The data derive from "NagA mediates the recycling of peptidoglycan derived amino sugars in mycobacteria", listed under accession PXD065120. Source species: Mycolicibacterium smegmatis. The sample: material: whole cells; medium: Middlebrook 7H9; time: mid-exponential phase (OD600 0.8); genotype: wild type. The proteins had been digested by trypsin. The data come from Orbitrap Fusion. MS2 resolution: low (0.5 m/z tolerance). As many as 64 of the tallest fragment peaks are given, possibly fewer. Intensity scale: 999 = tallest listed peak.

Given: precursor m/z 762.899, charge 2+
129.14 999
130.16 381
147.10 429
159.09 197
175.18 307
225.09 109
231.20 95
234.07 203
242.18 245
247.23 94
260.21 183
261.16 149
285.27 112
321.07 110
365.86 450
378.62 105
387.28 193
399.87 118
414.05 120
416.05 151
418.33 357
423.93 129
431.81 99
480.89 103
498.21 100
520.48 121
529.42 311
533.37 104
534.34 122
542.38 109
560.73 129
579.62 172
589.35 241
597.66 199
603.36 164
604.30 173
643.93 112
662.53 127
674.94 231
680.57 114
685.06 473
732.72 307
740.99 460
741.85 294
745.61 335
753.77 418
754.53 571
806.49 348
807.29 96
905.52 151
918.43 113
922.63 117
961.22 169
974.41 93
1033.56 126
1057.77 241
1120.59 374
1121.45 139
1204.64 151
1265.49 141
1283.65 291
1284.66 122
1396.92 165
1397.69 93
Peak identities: 147.10: y1 +K; 260.21: y2 +L; 418.33: y4 +SA; 533.37: y5 +D; 604.30: y6 +A; 905.52: y9 +VSD; 1033.56: y10 +Q; 1120.59: y11 +S; 560.73: y11++; 1283.65: y12 +Y; 242.18: b2 +KL; 129.14: y1-H2O; 387.28: b3-H2O; 603.36: b5-NH3; 806.49: y8 or b7; 753.77: precursor-H2O++; 1121.45: y11 M+1; 1284.66: y12 M+1
Top hit: KLYSQVSDADSALK (prob. 0.99)
Modifications: none
Cleavages seen: 9 of 13
Source protein: Proteasome subunit beta (prcB, A0QZ47)
Residues: 214-227
Measured neutral mass: 1523.783 Da
Residues whose order the peaks leave open: K1-L2, V6-D8, S11-A12